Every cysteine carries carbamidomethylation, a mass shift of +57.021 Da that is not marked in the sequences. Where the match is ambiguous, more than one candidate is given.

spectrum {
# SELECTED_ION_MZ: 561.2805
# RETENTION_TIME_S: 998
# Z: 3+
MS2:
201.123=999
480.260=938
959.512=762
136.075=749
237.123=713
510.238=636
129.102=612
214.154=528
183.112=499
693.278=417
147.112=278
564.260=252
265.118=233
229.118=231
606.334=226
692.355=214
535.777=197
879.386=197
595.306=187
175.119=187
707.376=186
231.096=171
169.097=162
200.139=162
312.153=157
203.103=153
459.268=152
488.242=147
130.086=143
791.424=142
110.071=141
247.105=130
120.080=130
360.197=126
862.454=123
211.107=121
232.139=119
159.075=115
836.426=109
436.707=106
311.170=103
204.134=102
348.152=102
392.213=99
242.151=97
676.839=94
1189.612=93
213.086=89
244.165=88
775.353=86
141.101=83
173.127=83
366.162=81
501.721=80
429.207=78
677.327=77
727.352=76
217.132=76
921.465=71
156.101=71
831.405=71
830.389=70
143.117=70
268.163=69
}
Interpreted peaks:
147.112  y1 +K
204.134  y2 +G
392.213  y4 +TS
564.260  y6 +GD
692.355  y7 +K
791.424  y8 +V
862.454  y9 +A
959.512  y10 +P
480.260  y10++
1189.612  y12 +TE
595.306  y12++
676.839  y13++ +Y
229.118  b2 +EV
129.102  y1-H2O
130.086  y1-NH3
535.777  y11-H2O++
211.107  b2-H2O
312.153  b3-H2O
201.123  a2
141.101  PA-CO internal
169.097  PA internal
203.103  TE-CO internal
213.086  TE-H2O internal
231.096  TE internal
237.123  TY-CO internal
247.105  TY-H2O internal
265.118  TY internal
268.163  PAV internal
348.152  TYT-H2O internal
366.162  TYT internal
136.075  imm(Y)
Assignment: EVTYTEPAVKGDTSGK - 99%
Mods: none | Mass error: -0.6 ppm | Share of listed intensity explained: 61% | Bonds covered: 11 of 15 | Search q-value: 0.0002 | Precursor neutral mass: 1680.820 Da | Residues the ladder does not order: E1-V2, T5-E6, G11-D12, T13-S14

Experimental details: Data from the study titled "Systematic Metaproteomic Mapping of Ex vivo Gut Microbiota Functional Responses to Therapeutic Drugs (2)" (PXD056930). Conditions of this sample: organism: human gut metagenome; material: feces (ex vivo cultured gut microbiota). Protease for the digest: trypsin. Measured on Orbitrap Exploris 480 (HCD).